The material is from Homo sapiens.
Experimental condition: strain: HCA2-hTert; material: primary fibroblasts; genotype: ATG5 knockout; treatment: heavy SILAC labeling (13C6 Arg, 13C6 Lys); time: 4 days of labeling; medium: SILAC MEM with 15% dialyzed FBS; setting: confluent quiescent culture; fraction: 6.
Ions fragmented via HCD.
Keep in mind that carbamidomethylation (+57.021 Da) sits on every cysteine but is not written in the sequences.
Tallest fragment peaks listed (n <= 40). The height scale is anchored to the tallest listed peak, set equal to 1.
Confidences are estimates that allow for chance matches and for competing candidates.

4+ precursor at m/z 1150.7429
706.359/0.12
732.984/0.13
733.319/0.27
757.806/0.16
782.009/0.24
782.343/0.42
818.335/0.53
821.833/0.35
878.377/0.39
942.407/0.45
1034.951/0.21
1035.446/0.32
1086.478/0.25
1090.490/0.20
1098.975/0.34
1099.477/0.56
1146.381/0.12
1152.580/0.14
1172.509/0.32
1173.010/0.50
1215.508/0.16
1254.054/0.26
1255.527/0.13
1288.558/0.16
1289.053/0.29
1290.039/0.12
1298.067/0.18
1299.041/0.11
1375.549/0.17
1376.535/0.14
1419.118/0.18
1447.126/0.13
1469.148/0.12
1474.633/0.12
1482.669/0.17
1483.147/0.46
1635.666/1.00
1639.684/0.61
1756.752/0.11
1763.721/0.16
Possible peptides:
#1 HIACFTCHQCAQQLQGQQFYSLEGAPYCEGCYTDTLEK as its M+1 isotope (confidence 0.60)
#2 HIACFTCHQCAQQLQGQQ(deam)FYSLEGAPYCEGCYTDTLEK (confidence 0.15)
#3 HIACFTCHQCAQQLQGQ(deam)QFYSLEGAPYCEGCYTDTLEK (confidence 0.10)
Source protein: Zyxin (ZYX, Q15942)
Taxon: Homo sapiens
Measured neutral mass: 4598.942 Da (M+1 peak)
Fragment annotation for the leading candidate:
706.359/0.12 y6
732.984/0.13 b18+++
733.319/0.27 b18+++ isotope
757.806/0.16 b12++
782.009/0.24 b19+++
782.343/0.42 b19+++ isotope
818.335/0.53 y13++
821.833/0.35 b13++
878.377/0.39 b14++
942.407/0.45 b15++
1034.951/0.21 b17++
1035.446/0.32 b17++ isotope
1086.478/0.25 y9
1090.490/0.20 none
1098.975/0.34 b18++
1099.477/0.56 b18++ isotope
1146.381/0.12 none
1152.580/0.14 none
1172.509/0.32 b19++
1173.010/0.50 b19++ isotope
1215.508/0.16 y10
1254.054/0.26 b20++
1255.527/0.13 none
1288.558/0.16 b21-H2O++
1289.053/0.29 b21-NH3++
1290.039/0.12 none
1298.067/0.18 none
1299.041/0.11 none
1375.549/0.17 y11
1376.535/0.14 none
1419.118/0.18 none
1447.126/0.13 b24++
1469.148/0.12 none
1474.633/0.12 none
1482.669/0.17 none
1483.147/0.46 none
1635.666/1.00 y13
1639.684/0.61 none
1756.752/0.11 none
1763.721/0.16 y15